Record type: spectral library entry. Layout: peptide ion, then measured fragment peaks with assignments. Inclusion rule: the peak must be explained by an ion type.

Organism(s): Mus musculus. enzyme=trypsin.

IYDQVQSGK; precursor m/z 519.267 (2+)
Mz=101.07 height=148 annotation=Imm-Q;
Mz=129.10 height=290 annotation=y1-H2O;
Mz=130.09 height=97 annotation=y1-NH3;
Mz=136.08 height=999 annotation=Imm-Y;
Mz=147.11 height=168 annotation=y1;
Mz=204.13 height=54 annotation=y2;
Mz=228.13 height=45 annotation=internal QV;
Mz=244.09 height=180 annotation=internal DQ;
Mz=249.16 height=839 annotation=a2;
Mz=277.15 height=140 annotation=b2;
Mz=279.10 height=48 annotation=internal YD;
Mz=291.17 height=245 annotation=y3;
Mz=343.16 height=95 annotation=internal DQV;
Mz=392.18 height=46 annotation=b3;
Mz=401.21 height=106 annotation=y4-H2O;
Mz=402.20 height=182 annotation=y4-NH3;
Mz=407.15 height=113 annotation=internal YDQ;
Mz=419.22 height=259 annotation=y4;
Mz=501.27 height=70 annotation=y5-NH3;
Mz=502.23 height=40 annotation=b4-H2O;
Mz=629.33 height=140 annotation=y6-NH3;
Mz=646.35 height=234 annotation=y6;
Mz=743.36 height=48 annotation=y7-H2O;
Mz=744.35 height=89 annotation=y7-NH3;
Mz=761.38 height=947 annotation=y7;
Mz=907.41 height=49 annotation=y8-NH3;
Mz=924.44 height=627 annotation=y8
Match confidence: 0.99